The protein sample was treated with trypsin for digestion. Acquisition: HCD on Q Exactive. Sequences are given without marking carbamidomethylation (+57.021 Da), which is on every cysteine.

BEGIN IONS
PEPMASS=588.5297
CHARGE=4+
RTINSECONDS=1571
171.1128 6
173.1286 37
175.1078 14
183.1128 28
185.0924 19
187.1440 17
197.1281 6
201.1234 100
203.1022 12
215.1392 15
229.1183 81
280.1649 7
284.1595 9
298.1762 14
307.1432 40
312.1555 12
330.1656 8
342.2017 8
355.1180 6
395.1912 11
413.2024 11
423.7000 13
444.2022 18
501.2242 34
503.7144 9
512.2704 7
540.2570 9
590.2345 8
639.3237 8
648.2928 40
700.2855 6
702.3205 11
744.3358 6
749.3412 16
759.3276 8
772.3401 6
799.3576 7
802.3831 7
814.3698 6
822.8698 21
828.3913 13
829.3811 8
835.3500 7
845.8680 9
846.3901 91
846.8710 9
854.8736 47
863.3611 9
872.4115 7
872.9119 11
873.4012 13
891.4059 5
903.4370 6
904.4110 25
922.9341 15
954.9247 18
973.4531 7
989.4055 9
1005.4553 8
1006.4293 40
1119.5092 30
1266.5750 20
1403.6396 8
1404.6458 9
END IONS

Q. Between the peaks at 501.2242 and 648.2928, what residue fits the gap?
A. They sit 147.0686 apart, and that matches phenylalanine (F) (residue mass 147.0684).

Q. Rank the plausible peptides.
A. IDLTTVGTM[Oxidation]HFLCPTFGHCK
Confidence: 0.99

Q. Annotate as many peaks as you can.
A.
* 307.1432 = y2
* 444.2022 = y3
* 501.2242 = y4
* 648.2928 = y5
* 749.3412 = y6
* 846.3901 = y7
* 423.7000 = y7 2+
* 1006.4293 = y8
* 503.7144 = y8 2+
* 1119.5092 = y9
* 1266.5750 = y10
* 1403.6396 = y11
* 702.3205 = y11 2+
* 854.8736 = y14 2+
* 904.4110 = y15 2+
* 954.9247 = y16 2+
* 1005.4553 = y17 2+
* 229.1183 = b2
* 342.2017 = b3
* 989.4055 = y8-NH3
* 822.8698 = y14-CH4SO 2+
* 845.8680 = y14-H2O 2+
* 872.4115 = y15-CH4SO 2+
* 922.9341 = y16-CH4SO 2+
* 973.4531 = y17-CH4SO 2+
* 201.1234 = a2
* 175.1078 = int. TT-CO
* 185.0924 = int. TT-H2O
* 187.1440 = int. LT-CO
* 197.1281 = int. LT-H2O
* 203.1022 = int. TT
* 215.1392 = int. LT
* 312.1555 = int. DLT-H2O
* 330.1656 = int. DLT
* 355.1180 = int. GHC
* 540.2570 = int. PTFGH
* 700.2855 = int. PTFGHC
* 872.9119 = y15-CH4SO 2+ isotope
* 1404.6458 = y11 isotope

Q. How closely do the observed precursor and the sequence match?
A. The deviation from the calculated m/z of 588.5300 is -0.5 ppm.

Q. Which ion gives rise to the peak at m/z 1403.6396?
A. m/z 1403.6396 represents y11, namely the last 11 residues (HFLCPTFGHCK), charge 1+.

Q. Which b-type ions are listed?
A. b2 and b3.